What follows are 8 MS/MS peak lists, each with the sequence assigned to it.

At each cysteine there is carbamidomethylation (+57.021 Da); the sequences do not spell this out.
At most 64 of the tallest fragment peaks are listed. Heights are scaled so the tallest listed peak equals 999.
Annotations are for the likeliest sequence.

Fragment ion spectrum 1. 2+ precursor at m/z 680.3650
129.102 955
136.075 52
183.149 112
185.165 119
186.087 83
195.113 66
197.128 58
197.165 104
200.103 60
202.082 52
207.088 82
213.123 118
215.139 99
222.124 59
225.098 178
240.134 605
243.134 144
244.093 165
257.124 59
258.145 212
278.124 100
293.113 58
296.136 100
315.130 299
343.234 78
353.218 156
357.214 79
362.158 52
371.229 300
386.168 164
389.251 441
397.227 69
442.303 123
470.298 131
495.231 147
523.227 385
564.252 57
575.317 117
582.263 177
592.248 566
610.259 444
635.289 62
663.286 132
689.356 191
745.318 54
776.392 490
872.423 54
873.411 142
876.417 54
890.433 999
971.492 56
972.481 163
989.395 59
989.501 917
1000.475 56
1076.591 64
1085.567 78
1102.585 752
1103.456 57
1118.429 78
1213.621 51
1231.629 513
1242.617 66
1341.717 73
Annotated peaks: 389.251 y3 +RTL, 575.317 y5 +AD, 689.356 y6 +N, 776.392 y7 +S, 890.433 y8 +N, 989.501 y9 +V, 1102.585 y10 +I, 1231.629 y11 +E, 258.145 b2 +KE, 371.229 b3 +I, 470.298 b4 +V, 215.139 y2-H2O, 872.423 y8-H2O, 873.411 y8-NH3, 972.481 y9-NH3, 1085.567 y10-NH3, 1213.621 y11-H2O, 240.134 b2-H2O, 353.218 b3-H2O, 343.234 a3, 442.303 a4, 186.087 NA internal, 202.082 NS internal, 243.134 EI internal
Assignment: KEIVNSNADRTL
Est. probability: 99%
Next best: nothing close
Chemical formula: C56H98N18O21; Calculated monoisotopic mass: 1358.7154 Da; Precursor error: +0.0 ppm; Source protein: RNA helicase (ddx-27, Q95XM9); Position in protein: 506-517; Order taken from the database: A8-D9, R10-L12

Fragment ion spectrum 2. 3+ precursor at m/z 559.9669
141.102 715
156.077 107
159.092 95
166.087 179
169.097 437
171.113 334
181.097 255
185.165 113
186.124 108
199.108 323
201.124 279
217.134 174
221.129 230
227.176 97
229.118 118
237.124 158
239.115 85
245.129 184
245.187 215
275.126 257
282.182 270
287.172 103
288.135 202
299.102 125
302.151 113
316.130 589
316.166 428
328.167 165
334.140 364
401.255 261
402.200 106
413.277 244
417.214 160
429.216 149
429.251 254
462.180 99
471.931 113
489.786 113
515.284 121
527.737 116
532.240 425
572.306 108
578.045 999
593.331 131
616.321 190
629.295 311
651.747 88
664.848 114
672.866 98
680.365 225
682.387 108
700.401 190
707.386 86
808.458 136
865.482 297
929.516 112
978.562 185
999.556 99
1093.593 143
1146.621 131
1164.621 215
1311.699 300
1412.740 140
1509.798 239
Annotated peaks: 166.087 y1 +F, 593.331 y5, 680.365 y6 +S, 808.458 y7 +K, 865.482 y8 +G, 978.562 y9 +L, 489.786 y9^2, 1093.593 y10 +D, 1164.621 y11 +A, 1311.699 y12 +F, 1412.740 y13 +T, 1509.798 y14 +P, 169.097 b2 +AP, 1146.621 y11-H2O, 141.102 a2, 287.172 KSA internal, 334.140 FAD internal, 402.200 SAKD internal, 417.214 PTFA internal, 532.240 PTFAD internal, 629.295 PPTFAD internal
Assignment: APPTFADLGKSAKDLF
Est. probability: 99%
Next best: nothing close
Chemical formula: C78H120N18O23; Calculated monoisotopic mass: 1676.8774 Da; Precursor error: +0.9 ppm; Source protein: Probable voltage-dependent anion-selective channel (vdac-1, Q21752); Position in protein: 2-17; Order taken from the database: A1-P2, A12-L15

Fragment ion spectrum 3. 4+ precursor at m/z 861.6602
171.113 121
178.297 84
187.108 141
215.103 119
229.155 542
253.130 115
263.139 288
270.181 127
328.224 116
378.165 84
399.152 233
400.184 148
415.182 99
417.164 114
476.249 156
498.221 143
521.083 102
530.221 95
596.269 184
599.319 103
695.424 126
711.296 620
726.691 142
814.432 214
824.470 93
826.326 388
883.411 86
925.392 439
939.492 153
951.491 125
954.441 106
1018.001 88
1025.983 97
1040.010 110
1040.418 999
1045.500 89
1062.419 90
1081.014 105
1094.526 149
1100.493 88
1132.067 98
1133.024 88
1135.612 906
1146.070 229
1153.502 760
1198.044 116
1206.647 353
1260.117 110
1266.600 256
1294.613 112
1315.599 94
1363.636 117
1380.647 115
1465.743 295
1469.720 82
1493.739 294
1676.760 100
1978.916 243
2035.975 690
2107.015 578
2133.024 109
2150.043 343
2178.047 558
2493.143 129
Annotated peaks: 596.269 y4, 711.296 y5 +D, 826.326 y6 +D, 925.392 y7 +V, 1040.418 y8 +D, 1153.502 y9 +I, 1018.001 y18^2, 1133.024 y20^2 +DD, 2493.143 y22 +VE, 1315.599 y23^2 +H, 814.432 b8, 951.491 b9 +H, 476.249 b9^2, 2035.975 b19, 2107.015 b20 +A, 2178.047 b21 +A, 726.691 b21^3, 1146.070 b22^2 +I, 1260.117 b24^2 +ID, 1045.500 b20-NH3^2, 1081.014 b21-NH3^2, 1493.739 b28-H2O^2, 2150.043 a21, 171.113 GL internal, 187.108 DV-CO internal, 215.103 DV internal, 415.182 DGLE internal, 530.221 DREE internal
Assignment: KSDGLEIAHVEDDRGVQGEAAIIDVDDREEY
Est. probability: 90%
Next best: nothing close
Chemical formula: C144H227N41O57; Calculated monoisotopic mass: 3442.6124 Da; Precursor error: -0.2 ppm; Source protein: STING ER exit protein (CELE_Y66D12A.8, Q95Q06); Position in protein: 6-36; Order taken from the database: K1-A8, V10-E11, R14-E19, R28-Y31

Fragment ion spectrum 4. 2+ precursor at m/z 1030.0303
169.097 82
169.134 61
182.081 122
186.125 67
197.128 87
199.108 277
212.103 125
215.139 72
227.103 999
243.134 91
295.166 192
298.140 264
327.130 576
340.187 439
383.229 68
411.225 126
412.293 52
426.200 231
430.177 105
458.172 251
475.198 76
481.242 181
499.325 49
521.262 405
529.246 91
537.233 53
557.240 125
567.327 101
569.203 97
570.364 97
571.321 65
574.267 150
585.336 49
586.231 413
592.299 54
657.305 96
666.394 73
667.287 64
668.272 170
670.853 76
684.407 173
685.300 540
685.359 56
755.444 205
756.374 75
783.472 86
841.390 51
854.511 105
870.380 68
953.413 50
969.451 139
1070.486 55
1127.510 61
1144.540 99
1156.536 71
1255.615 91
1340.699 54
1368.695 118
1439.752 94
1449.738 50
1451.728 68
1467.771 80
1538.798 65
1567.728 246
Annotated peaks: 182.081 y1 +Y, 295.166 y2 +L, 521.262 y4 +PE, 592.299 y5 +A, 197.128 b2 +VP, 426.200 b4 +ND, 557.240 b5 +M, 685.300 b6 +Q, 841.390 b8 +VG, 969.451 b9 +Q, 1070.486 b10 +T, 1127.510 b11 +G, 1255.615 b12 +K, 1368.695 b13 +I, 1467.771 b14 +V, 1538.798 b15 +A, 667.287 b6-H2O, 668.272 b6-NH3, 169.134 a2, 529.246 a5, 657.305 a6, 1340.699 a13, 298.140 APE internal, 327.130 PND internal, 340.187 PEL internal, 411.225 APEL internal, 412.293 KIVA internal, 458.172 PNDM internal, 586.231 PNDMQ internal
Assignment: VPNDMQVGQTGKIVAPELY
Est. probability: 99%
Next best: nothing close
Chemical formula: C91H147N23O29S; Calculated monoisotopic mass: 2058.0456 Da; Precursor error: +0.2 ppm; Source protein: Probable electron transfer flavoprotein subunit alpha, mitochondrial (F27D4.1, Q93615); Position in protein: 258-276; Order taken from the database: V1-P2, N3-D4, V7-G8, P16-E17

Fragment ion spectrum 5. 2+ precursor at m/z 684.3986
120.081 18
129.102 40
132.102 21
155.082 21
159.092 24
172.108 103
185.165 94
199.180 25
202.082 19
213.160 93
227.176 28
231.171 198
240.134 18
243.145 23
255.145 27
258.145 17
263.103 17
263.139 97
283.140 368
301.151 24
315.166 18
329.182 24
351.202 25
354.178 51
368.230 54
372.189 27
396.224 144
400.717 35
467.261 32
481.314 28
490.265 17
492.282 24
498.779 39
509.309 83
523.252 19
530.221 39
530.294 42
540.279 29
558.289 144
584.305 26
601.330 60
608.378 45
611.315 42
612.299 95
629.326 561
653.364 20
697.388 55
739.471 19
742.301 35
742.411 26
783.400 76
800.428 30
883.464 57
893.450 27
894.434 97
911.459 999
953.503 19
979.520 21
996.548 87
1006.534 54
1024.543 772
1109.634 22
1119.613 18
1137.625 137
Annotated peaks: 132.102 y1 +L, 231.171 y2 +V, 739.471 y7, 258.145 b2 +KE, 558.289 b5 +SNV, 629.326 b6 +A, 315.166 b6^2, 783.400 b8 +PG, 911.459 b9 +Q, 1024.543 b10 +I, 1137.625 b11 +I, 213.160 y2-H2O, 240.134 b2-H2O, 540.279 b5-H2O, 611.315 b6-H2O, 612.299 b6-NH3, 893.450 b9-H2O, 894.434 b9-NH3, 1006.534 b10-H2O, 1119.613 b11-H2O, 530.294 a5, 601.330 a6, 883.464 a9, 996.548 a10, 1109.634 a11, 155.082 PG internal, 199.180 II-CO internal, 202.082 SN internal, 227.176 II internal, 283.140 PGQ internal, 301.151 SNV internal, 354.178 APGQ internal, 372.189 SNVA internal, 396.224 PGQI internal, 509.309 PGQII internal, 608.378 PGQIIV internal
Assignment: KESNVAPGQIIVL
Est. probability: 98%
Next best: nothing close
Chemical formula: C61H106N16O19; Calculated monoisotopic mass: 1366.7820 Da; Precursor error: +0.5 ppm; Source protein: Alcohol dehydrogenase 1 (adh-1, Q17334); Position in protein: 166-178; Order taken from the database: K1-E2, S3-V5, P7-G8

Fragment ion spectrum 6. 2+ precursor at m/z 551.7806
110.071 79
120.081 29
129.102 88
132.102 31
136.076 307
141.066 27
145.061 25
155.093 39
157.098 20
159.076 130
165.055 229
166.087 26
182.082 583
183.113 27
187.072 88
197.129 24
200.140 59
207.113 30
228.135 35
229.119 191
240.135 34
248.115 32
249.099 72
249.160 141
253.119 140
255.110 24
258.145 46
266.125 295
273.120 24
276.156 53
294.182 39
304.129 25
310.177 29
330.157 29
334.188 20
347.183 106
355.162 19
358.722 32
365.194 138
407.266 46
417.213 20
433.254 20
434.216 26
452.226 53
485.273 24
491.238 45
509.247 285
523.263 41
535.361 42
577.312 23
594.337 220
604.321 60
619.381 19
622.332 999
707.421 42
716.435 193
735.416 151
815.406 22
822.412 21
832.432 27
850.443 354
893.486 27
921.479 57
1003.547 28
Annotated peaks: 182.082 y1 +Y, 253.119 y2 +A, 266.125 b2 +HQ, 365.194 b3 +V, 452.226 b4 +S, 509.247 b5 +G, 622.332 b6 +L, 735.416 b7 +I, 850.443 b8 +D, 921.479 b9 +A, 248.115 b2-H2O, 249.099 b2-NH3, 347.183 b3-H2O, 434.216 b4-H2O, 491.238 b5-H2O, 604.321 b6-H2O, 832.432 b8-H2O, 417.213 b8-NH3^2, 594.337 a6, 707.421 a7, 893.486 a9, 145.061 SG internal, 159.076 DA-CO internal, 187.072 DA internal, 200.140 QV-CO internal, 228.135 QV internal, 229.119 ID internal, 240.135 SGL-H2O internal, 258.145 SGL internal, 110.071 immonium H, 136.076 immonium Y
Assignment: HQVSGLIDAY
Est. probability: 99%
Next best: nothing close
Chemical formula: C49H75N13O16; Calculated monoisotopic mass: 1101.5455 Da; Precursor error: +1.1 ppm; Source protein: Putative phospholipase B-like 2 (F09B12.3, O62146); Position in protein: 182-191; Order taken from the database: H1-Q2

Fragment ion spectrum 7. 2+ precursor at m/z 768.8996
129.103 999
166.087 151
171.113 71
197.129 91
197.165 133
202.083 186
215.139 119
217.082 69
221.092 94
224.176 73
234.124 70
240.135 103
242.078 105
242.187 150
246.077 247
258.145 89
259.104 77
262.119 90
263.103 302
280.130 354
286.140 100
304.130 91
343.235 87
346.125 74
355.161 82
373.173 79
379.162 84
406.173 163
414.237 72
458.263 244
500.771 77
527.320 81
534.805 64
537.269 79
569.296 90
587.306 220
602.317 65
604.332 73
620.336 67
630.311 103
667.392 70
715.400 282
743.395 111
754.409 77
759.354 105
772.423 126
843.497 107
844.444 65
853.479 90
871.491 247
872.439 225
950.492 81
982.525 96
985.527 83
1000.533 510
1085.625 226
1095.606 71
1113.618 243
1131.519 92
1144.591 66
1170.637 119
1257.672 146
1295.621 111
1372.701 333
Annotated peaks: 166.087 y1 +F, 280.130 y2 +N, 537.269 y5 +IGS, 950.492 y9, 1295.621 y12 +TDE, 242.187 b2 +KL, 343.235 b3 +T, 458.263 b4 +D, 587.306 b5 +E, 715.400 b6 +K, 772.423 b7 +G, 871.491 b8 +V, 1000.533 b9 +E, 500.771 b9^2, 1113.618 b10 +I, 1170.637 b11 +G, 1257.672 b12 +S, 262.119 y2-H2O, 263.103 y2-NH3, 406.173 y4-H2O, 224.176 b2-H2O, 569.296 b5-H2O, 754.409 b7-H2O, 853.479 b8-H2O, 982.525 b9-H2O, 1095.606 b10-H2O, 620.336 b12-H2O^2, 843.497 a8, 1085.625 a10, 171.113 IG internal, 197.129 LT-H2O internal, 202.083 SN internal, 215.139 LT internal, 217.082 TD internal, 240.135 EK-H2O internal, 258.145 EK internal, 259.104 GSN internal, 286.140 GVE internal, 346.125 TDE internal, 355.161 DEK-H2O internal, 373.173 DEK internal, 414.237 EKGV internal
Assignment: KLTDEKGVEIGSNF
Est. probability: 99%
Next best: nothing close
Chemical formula: C67H109N17O24; Calculated monoisotopic mass: 1535.7831 Da; Precursor error: +1.0 ppm; Source protein: peptidylprolyl isomerase (fkb-4, Q23338); Position in protein: 60-73; Order taken from the database: K1-L2

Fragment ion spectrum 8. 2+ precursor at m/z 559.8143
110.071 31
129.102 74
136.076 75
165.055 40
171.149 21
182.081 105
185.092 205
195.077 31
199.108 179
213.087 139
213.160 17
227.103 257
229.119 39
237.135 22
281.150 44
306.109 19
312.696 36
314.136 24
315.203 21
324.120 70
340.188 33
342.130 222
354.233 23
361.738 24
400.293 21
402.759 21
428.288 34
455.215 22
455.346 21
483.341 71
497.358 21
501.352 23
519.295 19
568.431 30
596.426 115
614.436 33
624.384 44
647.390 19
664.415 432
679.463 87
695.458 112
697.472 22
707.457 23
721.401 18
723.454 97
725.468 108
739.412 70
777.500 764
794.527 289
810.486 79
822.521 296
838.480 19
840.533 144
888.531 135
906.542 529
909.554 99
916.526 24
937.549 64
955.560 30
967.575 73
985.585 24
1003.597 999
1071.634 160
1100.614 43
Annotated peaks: 182.081 y1 +Y, 281.150 y2 +V, 664.415 y5 +KRV, 777.500 y6 +L, 906.542 y7 +E, 1003.597 y8 +P, 213.087 b2 +DP, 342.130 b3 +E, 455.215 b4 +L, 739.412 b6 +KR, 838.480 b7 +V, 937.549 b8 +V, 519.295 y4-NH3, 647.390 y5-NH3, 888.531 y7-H2O, 985.585 y8-H2O, 195.077 b2-H2O, 324.120 b3-H2O, 721.401 b6-H2O, 185.092 a2, 314.136 a3, 810.486 a7, 909.554 a8, 199.108 PE-CO internal, 227.103 PE internal, 340.188 PEL internal, 483.341 KRVV internal, 497.358 LKRV internal, 624.384 PELKR internal, 723.454 PELKRV internal, 136.076 immonium Y
Assignment: DPELKRVVY
Est. probability: 99%
Next best: nothing close
Chemical formula: C51H83N13O15; Calculated monoisotopic mass: 1117.6132 Da; Precursor error: +0.8 ppm; Source protein: NADH dehydrogenase [ubiquinone] iron-sulfur protein 3, mitochondrial (nuo-2, Q86NC2); Position in protein: 210-218; Order taken from the database: K5-R6

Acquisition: This sample is of Caenorhabditis elegans origin. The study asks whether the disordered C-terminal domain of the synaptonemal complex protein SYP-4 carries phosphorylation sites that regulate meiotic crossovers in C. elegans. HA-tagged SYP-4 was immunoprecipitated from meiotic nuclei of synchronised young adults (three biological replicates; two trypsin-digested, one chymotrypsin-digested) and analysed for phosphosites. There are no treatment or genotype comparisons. The protease here was chymotrypsin.